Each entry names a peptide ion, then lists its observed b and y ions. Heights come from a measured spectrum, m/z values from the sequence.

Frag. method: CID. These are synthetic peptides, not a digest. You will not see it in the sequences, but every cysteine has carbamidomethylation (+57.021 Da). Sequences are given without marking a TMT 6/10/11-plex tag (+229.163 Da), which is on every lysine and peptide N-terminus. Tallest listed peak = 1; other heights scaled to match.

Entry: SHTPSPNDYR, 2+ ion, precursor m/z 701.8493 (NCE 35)
317.202/0.060 b1+ | 338.182/0.930 y2+ | 376.172/0.020 y6++ | 453.209/0.020 y3+ | 454.261/0.130 b2+
475.222/0.040 y8++ | 533.262/0.050 b8++ | 543.752/0.010 y9++ | 555.309/0.220 b3+ | 614.793/0.040 b9++
652.362/0.030 b4+ | 664.305/0.050 y5+ | 739.394/0.040 b5+ | 751.337/0.010 y6+ | 836.446/0.010 b6+
848.390/0.340 y7+ | 949.437/0.090 y8+ | 950.489/0.060 b7+ | 1065.516/1.000 b8+ | 1086.496/0.070 y9+
1228.580/0.040 b9+

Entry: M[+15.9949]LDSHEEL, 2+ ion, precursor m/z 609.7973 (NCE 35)
390.187/0.010 y3+ | 415.207/0.150 b5++ | 479.729/0.530 b6++ | 527.246/0.020 y4+ | 544.250/1.000 b7++
605.317/0.010 b3+ | 614.278/0.030 y5+ | 692.349/0.040 b4+ | 829.408/0.100 b5+ | 958.450/0.030 b6+

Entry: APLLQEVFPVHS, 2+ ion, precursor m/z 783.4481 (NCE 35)
243.109/0.100 y2+ | 301.207/0.080 b1+ | 342.177/0.010 y3+ | 343.187/0.010 y6++ | 439.230/0.320 y4+
511.344/0.070 b3+ | 528.280/0.010 y9++ | 586.298/0.220 y5+ | 624.428/0.180 b4+ | 633.348/0.030 y11++
685.367/0.080 y6+ | 730.927/0.830 b11++ | 752.487/0.160 b5+ | 814.409/0.020 y7+ | 881.529/0.250 b6+
942.468/0.030 y8+ | 980.598/0.440 b7+ | 1127.666/1.000 b8+ | 1224.719/0.020 b9+ | 1265.689/0.140 y11+
1323.787/0.400 b10+

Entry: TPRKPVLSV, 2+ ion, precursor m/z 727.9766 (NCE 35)
331.218/0.170 b1+ | 428.271/0.010 b2+ | 471.318/0.160 b4++ | 514.324/0.040 y5+ | 519.845/0.020 b5++
562.871/0.320 y8++ | 569.379/0.510 b6++ | 584.372/0.080 b3+ | 625.921/1.000 b7++ | 669.437/0.860 b8++
871.581/0.120 y6+ | 941.630/0.050 b4+ | 1027.682/0.010 y7+ | 1124.735/0.350 y8+ | 1137.751/0.020 b6+
1250.835/0.020 b7+

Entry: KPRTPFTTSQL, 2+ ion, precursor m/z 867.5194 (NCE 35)
587.428/0.510 b1+ | 593.379/0.070 b6++ | 643.903/0.060 b7++ | 684.481/0.010 b2+ | 694.427/0.140 b8++
737.943/0.240 b9++ | 793.409/0.300 y7+ | 801.972/1.000 b10++ | 840.582/0.070 b3+ | 894.457/0.020 y8+
941.630/0.050 b4+ | 1147.611/0.700 y10+ | 1185.751/0.040 b6+ | 1286.798/0.030 b7+ | 1387.846/0.030 b8+
1474.878/0.030 b9+

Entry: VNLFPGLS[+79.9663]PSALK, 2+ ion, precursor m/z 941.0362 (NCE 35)
329.239/0.050 b1+ | 376.276/0.300 y1+ | 443.282/0.100 b2+ | 456.244/0.130 y6++ | 489.360/0.180 y2+
541.296/0.030 y8++ | 556.366/0.320 b3+ | 560.397/0.050 y3+ | 589.823/0.020 y9++ | 647.429/0.030 y4+
663.357/0.070 y10++ | 703.434/1.000 b4+ | 719.899/0.010 y11++ | 744.482/0.860 y5+ | 776.921/0.040 y12++
800.487/0.040 b5+ | 857.508/0.050 b6+ | 911.480/0.060 y6+ | 970.592/0.090 b7+ | 1024.564/0.020 y7+
1081.586/0.310 y8+ | 1178.638/0.390 y9+ | 1325.707/0.050 y10+ | 1392.713/0.030 b11+ | 1438.791/0.020 y11+
1505.797/0.080 b12+ | 1552.834/0.030 y12+

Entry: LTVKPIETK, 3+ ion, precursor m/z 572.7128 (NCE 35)
343.254/0.010 b1+ | 376.276/0.230 y1+ | 408.755/0.170 y5++ | 444.302/0.020 b2+ | 450.818/1.000 b4++
477.323/0.240 y2+ | 499.344/0.040 b5++ | 543.370/0.020 b3+ | 555.886/0.150 b6++ | 587.384/0.030 y6++
606.366/0.310 y3+ | 620.407/0.210 b7++ | 670.931/0.070 b8++ | 687.442/0.010 y8++ | 719.450/0.090 y4+
816.503/0.750 y5+ | 900.628/0.180 b4+

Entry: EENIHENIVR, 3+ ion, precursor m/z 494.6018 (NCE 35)
175.119/0.100 y1+ | 251.161/0.020 y4++ | 274.187/0.050 y2+ | 359.213/0.050 b1+ | 384.212/0.720 y6++
387.271/0.070 y3+ | 426.724/0.580 b5++ | 440.754/0.080 y7++ | 488.255/0.270 b2+ | 501.314/0.320 y4+
548.267/0.300 b7++ | 562.296/0.030 y9++ | 602.298/0.530 b3+ | 604.809/0.240 b8++ | 630.357/1.000 y5+
654.343/0.140 b9++ | 715.382/0.850 b4+ | 767.416/0.290 y6+ | 852.441/0.020 b5+